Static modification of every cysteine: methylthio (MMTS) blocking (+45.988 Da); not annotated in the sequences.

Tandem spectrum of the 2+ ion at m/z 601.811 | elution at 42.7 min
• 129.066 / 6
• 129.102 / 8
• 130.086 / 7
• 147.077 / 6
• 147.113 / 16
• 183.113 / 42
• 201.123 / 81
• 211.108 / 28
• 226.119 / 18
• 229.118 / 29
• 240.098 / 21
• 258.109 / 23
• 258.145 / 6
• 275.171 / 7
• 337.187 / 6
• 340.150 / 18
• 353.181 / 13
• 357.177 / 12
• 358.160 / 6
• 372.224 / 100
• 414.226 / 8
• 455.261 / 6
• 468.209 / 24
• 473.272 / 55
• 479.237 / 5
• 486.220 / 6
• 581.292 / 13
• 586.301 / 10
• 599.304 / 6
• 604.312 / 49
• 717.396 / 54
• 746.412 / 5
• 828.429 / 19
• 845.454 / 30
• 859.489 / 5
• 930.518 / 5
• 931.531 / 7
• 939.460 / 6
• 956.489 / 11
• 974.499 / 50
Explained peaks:
| m/z | ion |
|---|---|
| 147.113 | y1 |
| 275.171 | y2 |
| 372.224 | y3 |
| 473.272 | y4 |
| 604.312 | y5 |
| 717.396 | y6 |
| 845.454 | y7 |
| 974.499 | y8 |
| 229.118 | b2 |
| 358.160 | b3 |
| 486.220 | b4 |
| 599.304 | b5 |
| 129.102 | y1-H2O |
| 130.086 | y1-NH3 |
| 258.145 | y2-NH3 |
| 455.261 | y4-H2O |
| 586.301 | y5-H2O |
| 828.429 | y7-NH3 |
| 414.226 | y7-H2O 2+ |
| 956.489 | y8-H2O |
| 479.237 | y8-NH3 2+ |
| 211.108 | b2-H2O |
| 340.150 | b3-H2O |
| 468.209 | b4-H2O |
| 581.292 | b5-H2O |
| 201.123 | a2 |
| 226.119 | int PQ |
| 240.098 | int EQ-H2O |
| 258.109 | int EQ |
| 357.177 | int VEQ |
Call: EVEQLMTPQK
Est. probability: 0.99
Modified residues: none | Formula: C51H87N13O18S | Monoisotopic mass: 1201.6013 Da | Matched intensity: 88% | Bonds covered: 8 of 9 | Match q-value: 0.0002 | From protein: Fatty-acid amide hydrolase 1 (Faah, P97612) | Location: 567-576 | Neutral mass: 1201.607 Da | Order not fixed by the main ion series: E1-V2

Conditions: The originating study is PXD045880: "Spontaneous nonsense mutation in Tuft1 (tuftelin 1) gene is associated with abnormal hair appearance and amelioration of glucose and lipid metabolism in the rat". Organism(s): Rattus norvegicus. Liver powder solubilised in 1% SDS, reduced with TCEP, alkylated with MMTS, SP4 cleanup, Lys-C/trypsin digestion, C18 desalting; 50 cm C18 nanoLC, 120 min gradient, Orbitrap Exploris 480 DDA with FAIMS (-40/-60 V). Proteolysis: trypsin. Tandem mass spectra were obtained on Orbitrap Exploris 480 by means of HCD fragmentation.